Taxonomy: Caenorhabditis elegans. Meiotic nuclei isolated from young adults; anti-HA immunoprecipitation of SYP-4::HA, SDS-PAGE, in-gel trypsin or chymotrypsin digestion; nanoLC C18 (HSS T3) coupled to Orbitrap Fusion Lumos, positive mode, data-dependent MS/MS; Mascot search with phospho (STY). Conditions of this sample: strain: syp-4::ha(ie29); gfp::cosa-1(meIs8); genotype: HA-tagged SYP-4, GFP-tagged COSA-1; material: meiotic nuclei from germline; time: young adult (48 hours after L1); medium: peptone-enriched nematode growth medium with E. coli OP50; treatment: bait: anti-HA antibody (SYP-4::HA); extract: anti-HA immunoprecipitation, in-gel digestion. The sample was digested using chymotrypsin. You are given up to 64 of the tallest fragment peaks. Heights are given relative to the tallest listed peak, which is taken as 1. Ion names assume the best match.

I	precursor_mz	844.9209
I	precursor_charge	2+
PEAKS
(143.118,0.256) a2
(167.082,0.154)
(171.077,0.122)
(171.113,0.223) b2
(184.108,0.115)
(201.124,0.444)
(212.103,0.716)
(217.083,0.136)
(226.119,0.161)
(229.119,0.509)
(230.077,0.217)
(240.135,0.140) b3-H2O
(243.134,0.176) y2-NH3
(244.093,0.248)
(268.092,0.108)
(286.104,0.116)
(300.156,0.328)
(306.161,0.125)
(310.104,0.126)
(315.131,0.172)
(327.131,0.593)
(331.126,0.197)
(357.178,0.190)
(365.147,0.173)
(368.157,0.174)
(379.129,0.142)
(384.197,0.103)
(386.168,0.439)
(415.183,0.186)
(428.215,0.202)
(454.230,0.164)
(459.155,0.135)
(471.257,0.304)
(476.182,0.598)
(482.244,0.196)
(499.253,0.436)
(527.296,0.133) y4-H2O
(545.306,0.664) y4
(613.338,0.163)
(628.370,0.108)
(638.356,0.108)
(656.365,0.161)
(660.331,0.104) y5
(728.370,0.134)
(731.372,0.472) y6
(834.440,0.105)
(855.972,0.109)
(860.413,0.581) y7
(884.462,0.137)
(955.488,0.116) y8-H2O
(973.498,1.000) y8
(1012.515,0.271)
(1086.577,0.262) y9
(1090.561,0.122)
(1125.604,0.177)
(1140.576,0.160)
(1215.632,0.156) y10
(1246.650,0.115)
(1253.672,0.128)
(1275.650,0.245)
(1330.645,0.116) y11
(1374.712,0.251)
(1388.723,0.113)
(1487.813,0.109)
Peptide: GLSTDEILEADERQL
Conf.: 0.99
Molecular formula: C70H117N19O29 | Calculated monoisotopic mass: 1687.8265 Da | Precursor error: +0.5 ppm | Share of listed intensity explained: 29% | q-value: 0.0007 | Precursor neutral mass: 1687.827 Da | Order taken from the database: G1-L2, S3-T4, E12-L15